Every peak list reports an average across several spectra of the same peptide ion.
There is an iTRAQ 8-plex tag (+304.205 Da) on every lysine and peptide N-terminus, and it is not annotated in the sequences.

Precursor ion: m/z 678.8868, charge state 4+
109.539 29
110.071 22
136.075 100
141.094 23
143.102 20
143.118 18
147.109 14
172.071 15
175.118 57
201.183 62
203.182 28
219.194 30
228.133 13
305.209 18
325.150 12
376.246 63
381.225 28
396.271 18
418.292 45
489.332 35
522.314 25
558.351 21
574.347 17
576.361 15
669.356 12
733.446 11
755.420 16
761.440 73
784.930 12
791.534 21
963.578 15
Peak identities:
175.118	y1
791.534	y4
396.271	y4++
963.578	y6
784.930	y12++
376.246	b1
489.332	b2
576.361	b3
761.440	b5
558.351	b3-H2O
733.446	a5
172.071	internal GN
228.133	internal NL
136.075	imm Y
305.209	tag ion
Best candidate: ALSNAVGNLGLNSAYGDALKR
Match confidence: fairly high, 90%
Formula: C104[13C]14H198N34[15N]2O36; Bond coverage: 8 of 20; Protein match: Alpha-glucan phosphorylase 1 (PHS1, Q9LIB2); Organism: Arabidopsis thaliana; Order not fixed by the main ion series: N4-A5, V6-L9, G10-Y15, G16-D17, A18-K20

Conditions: Organism of origin: Arabidopsis thaliana. Which fragmentation method? HCD.